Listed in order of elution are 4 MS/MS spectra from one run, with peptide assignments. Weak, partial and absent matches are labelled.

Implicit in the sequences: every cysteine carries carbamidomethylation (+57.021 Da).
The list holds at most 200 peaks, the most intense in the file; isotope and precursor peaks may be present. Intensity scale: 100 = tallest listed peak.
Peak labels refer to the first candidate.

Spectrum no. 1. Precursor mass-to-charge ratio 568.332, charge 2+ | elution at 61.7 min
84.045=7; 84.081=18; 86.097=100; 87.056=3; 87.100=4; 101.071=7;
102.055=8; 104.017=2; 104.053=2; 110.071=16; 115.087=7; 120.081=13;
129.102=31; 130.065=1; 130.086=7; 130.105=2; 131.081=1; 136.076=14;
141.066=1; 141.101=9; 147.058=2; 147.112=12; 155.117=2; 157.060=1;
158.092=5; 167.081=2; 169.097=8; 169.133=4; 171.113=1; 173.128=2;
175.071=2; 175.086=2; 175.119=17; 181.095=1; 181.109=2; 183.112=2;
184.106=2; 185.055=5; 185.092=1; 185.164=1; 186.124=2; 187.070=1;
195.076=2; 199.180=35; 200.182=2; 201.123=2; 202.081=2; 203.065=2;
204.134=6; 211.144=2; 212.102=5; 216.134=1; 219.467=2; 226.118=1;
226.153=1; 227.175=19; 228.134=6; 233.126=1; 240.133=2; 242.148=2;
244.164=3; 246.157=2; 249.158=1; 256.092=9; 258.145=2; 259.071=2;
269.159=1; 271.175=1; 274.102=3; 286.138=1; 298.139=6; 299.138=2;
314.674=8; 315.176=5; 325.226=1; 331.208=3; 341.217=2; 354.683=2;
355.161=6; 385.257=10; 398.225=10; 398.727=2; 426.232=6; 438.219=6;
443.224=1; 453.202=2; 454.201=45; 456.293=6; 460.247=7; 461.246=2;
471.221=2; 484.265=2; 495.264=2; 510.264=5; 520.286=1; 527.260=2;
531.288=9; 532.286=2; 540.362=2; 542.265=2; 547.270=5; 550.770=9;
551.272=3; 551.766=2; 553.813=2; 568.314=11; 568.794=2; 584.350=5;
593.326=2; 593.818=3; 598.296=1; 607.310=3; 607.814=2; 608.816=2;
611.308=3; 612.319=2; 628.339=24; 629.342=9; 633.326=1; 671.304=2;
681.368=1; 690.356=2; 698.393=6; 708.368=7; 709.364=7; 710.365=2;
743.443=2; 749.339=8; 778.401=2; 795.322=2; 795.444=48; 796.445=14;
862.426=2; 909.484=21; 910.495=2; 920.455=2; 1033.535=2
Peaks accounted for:
y_1 +R	175.119
y_3 +PL	385.257
y_4 +A	456.293
y_5 +Q	584.350
y_6 +N	698.393
y_7 +P	795.444
y_7 2+	398.225
y_8 +N	909.484
b_2 +IL	227.175
b_3 +N	341.217
y_1-NH3	158.092
y_2-NH3	271.175
y_6-NH3	681.368
a_2	199.180
internal NPNQ	454.201
Q-NH3 immonium	84.045
L/I immonium	86.097
N immonium	87.056
Q immonium	101.071
L/I immonium isotope	87.100
a_2 isotope	200.182
y_7 2+ isotope	398.727
y_7 isotope	796.445
y_8 isotope	910.495
Peptide candidates: {"ILNPNQAPLR": 0.99}
PTMs: none; Formula: C50H86N16O14; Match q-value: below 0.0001; Protein: AP-1 complex subunit gamma-like 2 (Ap1g2, O88512)

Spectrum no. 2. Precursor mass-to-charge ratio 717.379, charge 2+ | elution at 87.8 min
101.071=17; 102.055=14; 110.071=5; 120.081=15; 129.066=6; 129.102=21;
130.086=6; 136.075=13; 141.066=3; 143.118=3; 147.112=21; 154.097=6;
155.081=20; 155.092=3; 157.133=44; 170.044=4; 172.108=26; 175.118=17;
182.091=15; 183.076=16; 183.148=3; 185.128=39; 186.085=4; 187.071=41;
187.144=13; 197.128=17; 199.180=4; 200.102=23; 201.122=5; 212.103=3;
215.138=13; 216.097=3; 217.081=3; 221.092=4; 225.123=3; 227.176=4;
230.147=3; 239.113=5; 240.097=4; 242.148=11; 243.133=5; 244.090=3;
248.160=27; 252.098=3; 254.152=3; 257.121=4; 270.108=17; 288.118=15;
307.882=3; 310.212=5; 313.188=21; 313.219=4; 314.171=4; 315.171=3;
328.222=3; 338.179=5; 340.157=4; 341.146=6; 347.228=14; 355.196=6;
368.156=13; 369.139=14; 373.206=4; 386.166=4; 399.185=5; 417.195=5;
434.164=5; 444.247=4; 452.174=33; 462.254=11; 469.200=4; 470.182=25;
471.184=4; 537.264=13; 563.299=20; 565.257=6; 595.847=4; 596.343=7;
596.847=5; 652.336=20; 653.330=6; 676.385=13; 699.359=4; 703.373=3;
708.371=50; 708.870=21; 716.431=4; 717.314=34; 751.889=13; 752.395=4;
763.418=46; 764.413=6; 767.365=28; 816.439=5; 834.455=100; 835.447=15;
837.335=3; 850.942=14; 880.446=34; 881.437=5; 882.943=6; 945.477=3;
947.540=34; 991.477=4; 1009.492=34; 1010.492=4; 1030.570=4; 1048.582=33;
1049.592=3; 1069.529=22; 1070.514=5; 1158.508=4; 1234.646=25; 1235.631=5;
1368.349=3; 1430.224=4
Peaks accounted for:
y_1 +K	147.112
y_2 +T	248.160
y_3 +V	347.228
y_4 +D	462.254
y_5 +T	563.299
y_6 +L	676.385
y_7 +S	763.418
y_8 +A	834.455
y_9 +I	947.540
y_10 +T	1048.582
y_12 +GE	1234.646
b_2 +QA	200.102
b_3 +G	257.121
b_4 +E	386.166
y_1-H2O	129.102
y_1-NH3	130.086
y_2-H2O	230.147
y_4-H2O	444.247
y_7-H2O 2+	373.206
y_8-H2O	816.439
y_10-H2O	1030.570
b_2-H2O	182.091
b_2-NH3	183.076
b_3-H2O	239.113
b_3-NH3	240.097
b_4-H2O	368.156
b_4-NH3	369.139
b_5-H2O	469.200
b_5-NH3	470.182
b_7-H2O	653.330
a_1	101.071
a_2	172.108
p-H2O 2+	708.371
internal AG	129.066
internal IA-CO	157.133
internal IA	185.128
internal GE	187.071
internal TI-CO	187.144
internal TI-H2O	197.128
internal SL	201.122
internal TI	215.138
internal TD	217.081
internal GET-H2O	270.108
internal GET	288.118
internal SLTD	417.195
E immonium	102.055
b_5-NH3 isotope	471.184
p-H2O 2+ isotope	708.870
y_10 isotope	1049.592
Peptide candidates: {"QAGETIASLTDVTK": 0.99}
PTMs: none; Formula: C60H104N16O24; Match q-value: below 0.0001; Protein: Alpha-catulin (Ctnnal1, O88327)

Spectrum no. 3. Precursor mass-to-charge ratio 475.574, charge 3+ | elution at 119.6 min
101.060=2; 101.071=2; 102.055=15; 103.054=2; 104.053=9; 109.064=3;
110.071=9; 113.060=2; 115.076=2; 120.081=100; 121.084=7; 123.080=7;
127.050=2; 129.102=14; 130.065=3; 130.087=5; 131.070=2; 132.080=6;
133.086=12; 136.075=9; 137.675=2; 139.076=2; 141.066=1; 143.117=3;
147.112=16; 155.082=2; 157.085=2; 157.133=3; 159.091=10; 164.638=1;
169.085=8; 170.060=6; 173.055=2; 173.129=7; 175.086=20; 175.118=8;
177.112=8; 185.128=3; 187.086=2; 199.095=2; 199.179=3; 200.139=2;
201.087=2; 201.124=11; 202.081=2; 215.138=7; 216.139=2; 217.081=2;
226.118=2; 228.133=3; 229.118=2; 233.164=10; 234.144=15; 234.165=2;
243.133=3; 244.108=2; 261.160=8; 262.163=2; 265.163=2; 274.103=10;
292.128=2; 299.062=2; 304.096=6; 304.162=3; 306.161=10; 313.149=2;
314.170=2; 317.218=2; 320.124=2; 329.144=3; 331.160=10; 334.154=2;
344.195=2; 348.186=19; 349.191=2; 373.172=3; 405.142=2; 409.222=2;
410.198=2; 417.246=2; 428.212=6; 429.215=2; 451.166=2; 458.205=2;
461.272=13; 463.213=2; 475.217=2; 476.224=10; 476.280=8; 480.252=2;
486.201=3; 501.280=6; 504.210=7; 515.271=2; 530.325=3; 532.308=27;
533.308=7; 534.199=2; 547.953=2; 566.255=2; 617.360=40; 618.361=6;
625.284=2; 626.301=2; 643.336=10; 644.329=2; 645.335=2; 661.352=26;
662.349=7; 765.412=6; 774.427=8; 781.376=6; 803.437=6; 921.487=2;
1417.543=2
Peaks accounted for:
y_1 +K	147.112
y_2 +S	234.144
y_3 +N	348.186
y_4 +L	461.272
y_5 +A	532.308
y_6 +E	661.352
y_7 +L	774.427
y_8 +F	921.487
b_2 +VT	201.124
b_4 +DG	373.172
b_5 +M	504.210
y_1-H2O	129.102
y_1-NH3	130.087
y_2-NH3 2+	109.064
y_3-NH3	331.160
y_5-NH3	515.271
y_6-H2O	643.336
y_6-NH3	644.329
b_5-H2O	486.201
a_2	173.129
internal AL-CO	157.133
internal DG	173.055
internal AL	185.128
internal LN-CO	200.139
internal EA	201.087
internal NS	202.081
internal LE-CO	215.138
internal TD	217.081
internal LN	228.133
internal FL-CO	233.164
internal LE	243.133
internal FL	261.160
internal TDG	274.103
internal DGM	304.096
internal LEA	314.170
internal TDGM	405.142
internal EALN	428.212
internal DGMF	451.166
E immonium	102.055
M immonium	104.053
F immonium	120.081
F immonium isotope	121.084
internal FL-CO isotope	234.165
internal FL isotope	262.163
y_3 isotope	349.191
internal EALN isotope	429.215
y_5 isotope	533.308
y_6 isotope	662.349
Peptide candidates: {"VTDGMFLEALNSK": 0.99}
PTMs: none; Formula: C62H101N15O21S; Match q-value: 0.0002; Protein: Unconventional myosin-Id (Myo1d, Q5SYD0)

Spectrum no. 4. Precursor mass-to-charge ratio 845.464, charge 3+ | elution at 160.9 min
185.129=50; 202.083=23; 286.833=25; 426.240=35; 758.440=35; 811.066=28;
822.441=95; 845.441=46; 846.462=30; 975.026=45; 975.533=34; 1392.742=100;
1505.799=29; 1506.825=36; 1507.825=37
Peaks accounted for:
y_7	822.441
y_12	1392.742
b_2 +IA	185.129
y_7-CH4SO	758.440
internal NS	202.083
Peptide candidates: {"IANSSLGTATIITENLISEALM[+15.9949]KK": 0.60}

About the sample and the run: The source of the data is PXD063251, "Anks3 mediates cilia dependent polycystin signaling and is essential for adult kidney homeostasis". Material from Mus musculus was analysed. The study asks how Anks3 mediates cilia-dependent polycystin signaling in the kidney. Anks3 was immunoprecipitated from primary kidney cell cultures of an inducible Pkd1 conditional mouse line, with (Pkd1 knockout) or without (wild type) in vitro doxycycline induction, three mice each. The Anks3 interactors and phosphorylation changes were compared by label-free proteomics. Digest: trypsin. Mass spectrometer used: Q Exactive Plus.